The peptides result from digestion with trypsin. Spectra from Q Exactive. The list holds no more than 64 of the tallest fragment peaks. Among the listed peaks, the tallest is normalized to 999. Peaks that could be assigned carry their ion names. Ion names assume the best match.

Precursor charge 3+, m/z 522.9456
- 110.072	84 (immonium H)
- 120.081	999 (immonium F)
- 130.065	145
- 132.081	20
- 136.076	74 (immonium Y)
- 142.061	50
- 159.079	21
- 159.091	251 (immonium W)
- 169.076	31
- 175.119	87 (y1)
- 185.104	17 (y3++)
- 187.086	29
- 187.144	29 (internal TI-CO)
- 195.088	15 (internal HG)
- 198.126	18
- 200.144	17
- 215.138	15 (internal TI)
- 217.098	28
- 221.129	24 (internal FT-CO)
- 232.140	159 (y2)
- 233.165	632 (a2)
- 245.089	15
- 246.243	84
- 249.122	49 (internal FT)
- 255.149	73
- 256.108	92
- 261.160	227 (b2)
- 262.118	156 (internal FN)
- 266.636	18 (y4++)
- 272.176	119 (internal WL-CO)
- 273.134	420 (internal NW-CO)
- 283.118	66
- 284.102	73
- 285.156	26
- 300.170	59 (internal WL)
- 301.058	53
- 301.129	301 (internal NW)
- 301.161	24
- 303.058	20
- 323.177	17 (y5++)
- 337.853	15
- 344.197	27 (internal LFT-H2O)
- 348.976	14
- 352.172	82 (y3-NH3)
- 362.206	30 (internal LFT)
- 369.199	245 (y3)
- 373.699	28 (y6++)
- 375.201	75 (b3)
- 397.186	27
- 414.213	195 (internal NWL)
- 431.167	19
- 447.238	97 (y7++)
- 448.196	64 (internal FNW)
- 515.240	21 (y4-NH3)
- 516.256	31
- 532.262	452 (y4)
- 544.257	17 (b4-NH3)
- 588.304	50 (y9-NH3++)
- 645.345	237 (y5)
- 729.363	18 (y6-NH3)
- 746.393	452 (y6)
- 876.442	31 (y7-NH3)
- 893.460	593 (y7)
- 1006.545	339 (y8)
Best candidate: LFNWLFTIYHGR
P(correct): 0.99
Also possible: none close
Mods: none
Calculated mass: 1565.8143 Da
Precursor mass error: +0.4 ppm
Bonds covered: 10 of 11
Neutral mass: 1565.815 Da